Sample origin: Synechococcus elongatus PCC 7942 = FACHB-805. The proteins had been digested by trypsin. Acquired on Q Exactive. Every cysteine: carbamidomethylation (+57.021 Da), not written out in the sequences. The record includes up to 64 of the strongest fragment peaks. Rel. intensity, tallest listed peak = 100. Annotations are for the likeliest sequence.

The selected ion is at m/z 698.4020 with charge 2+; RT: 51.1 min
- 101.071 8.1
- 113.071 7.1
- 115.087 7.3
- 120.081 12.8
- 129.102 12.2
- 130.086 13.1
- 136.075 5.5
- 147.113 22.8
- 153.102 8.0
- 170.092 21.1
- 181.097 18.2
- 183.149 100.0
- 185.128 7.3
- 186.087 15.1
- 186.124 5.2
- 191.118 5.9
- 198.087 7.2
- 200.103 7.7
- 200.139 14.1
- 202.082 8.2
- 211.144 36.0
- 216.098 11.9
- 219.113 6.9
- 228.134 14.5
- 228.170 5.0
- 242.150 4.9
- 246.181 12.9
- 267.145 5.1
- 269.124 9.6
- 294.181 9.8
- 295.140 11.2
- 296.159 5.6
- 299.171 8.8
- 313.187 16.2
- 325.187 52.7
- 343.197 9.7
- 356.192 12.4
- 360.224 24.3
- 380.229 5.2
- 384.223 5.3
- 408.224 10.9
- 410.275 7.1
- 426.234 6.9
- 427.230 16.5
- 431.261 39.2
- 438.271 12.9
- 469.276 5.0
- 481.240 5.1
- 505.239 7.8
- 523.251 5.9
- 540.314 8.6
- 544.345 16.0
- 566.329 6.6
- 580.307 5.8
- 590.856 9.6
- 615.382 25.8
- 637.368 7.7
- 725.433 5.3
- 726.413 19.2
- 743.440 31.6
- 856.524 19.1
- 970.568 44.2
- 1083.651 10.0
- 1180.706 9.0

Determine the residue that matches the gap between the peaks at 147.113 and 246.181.
A residue mass of 99.068, that of valine (V), matches the observed gap of 99.068.

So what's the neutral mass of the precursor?
A neutral mass of 1394.789 Da follows from (m/z − 1.00728) × 2.

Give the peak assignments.
101.071 [immonium Q] | 129.102 [y(1)-H2O] | 130.086 [y(1)-NH3] | 147.113 [y(1)] | 198.087 [b(3)-H2O] | 216.098 [b(3)] | 228.170 [y(2)-H2O] | 246.181 [y(2)] | 295.140 [b(4)-H2O] | 299.171 [IAN internal] | 313.187 [IQA internal] | 325.187 [PIN internal] | 343.197 [y(3)-NH3] | 356.192 [NIQ internal] | 360.224 [y(3)] | 384.223 [QAIA internal] | 408.224 [b(5)-H2O] | 426.234 [b(5)] | 427.230 [NIQA internal] | 431.261 [y(4)] | 438.271 [PINI internal] | 469.276 [INIQ internal] | 523.251 [b(6)-NH3] | 544.345 [y(5)] | 566.329 [PINIQ internal] | 590.856 [y(11)²⁺] | 615.382 [y(6)] | 637.368 [PINIQA internal] | 726.413 [y(7)-NH3] | 743.440 [y(7)] | 856.524 [y(8)] | 970.568 [y(9)] | 1083.651 [y(10)] | 1180.706 [y(11)]

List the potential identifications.
GGTPINIQAIANVK (0.99)